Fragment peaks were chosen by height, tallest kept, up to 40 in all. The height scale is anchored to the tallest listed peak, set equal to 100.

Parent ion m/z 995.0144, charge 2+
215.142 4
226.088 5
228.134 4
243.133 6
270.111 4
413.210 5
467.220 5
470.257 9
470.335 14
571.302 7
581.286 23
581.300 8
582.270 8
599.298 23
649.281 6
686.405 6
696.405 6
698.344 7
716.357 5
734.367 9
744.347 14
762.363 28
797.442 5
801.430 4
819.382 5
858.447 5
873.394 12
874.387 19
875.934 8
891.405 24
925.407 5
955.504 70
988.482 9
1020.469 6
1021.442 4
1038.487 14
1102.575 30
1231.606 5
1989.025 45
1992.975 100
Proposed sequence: NLGQALVTPYLEDGTLER
Confidence in the match: 65%
Alternative assignments: something else 35%
Ion assignments:
215.142 4 ?
226.088 5 ?
228.134 4 b2
243.133 6 ?
270.111 4 ?
413.210 5 b4
467.220 5 b5-NH3
470.257 9 ?
470.335 14 ?
571.302 7 ?
581.286 23 ?
581.300 8 ?
582.270 8 ?
599.298 23 ?
649.281 6 ?
686.405 6 ?
696.405 6 b7
698.344 7 ?
716.357 5 ?
734.367 9 ?
744.347 14 ?
762.363 28 ?
797.442 5 b8
801.430 4 ?
819.382 5 y7
858.447 5 ?
873.394 12 ?
874.387 19 ?
875.934 8 ?
891.405 24 ?
925.407 5 ?
955.504 70 ?
988.482 9 ?
1020.469 6 ?
1021.442 4 ?
1038.487 14 ?
1102.575 30 ?
1231.606 5 ?
1989.025 45 precursor
1992.975 100 ?

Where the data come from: The sample analysed here came from Akkermansia muciniphila ATCC BAA-835. Sample conditions: strain: ATCC BAA-835; treatment: monoculture; medium: BHI base medium; material: cell pellet; time: 24 h. The proteins underwent trypsin digestion. Data were collected on timsTOF Pro.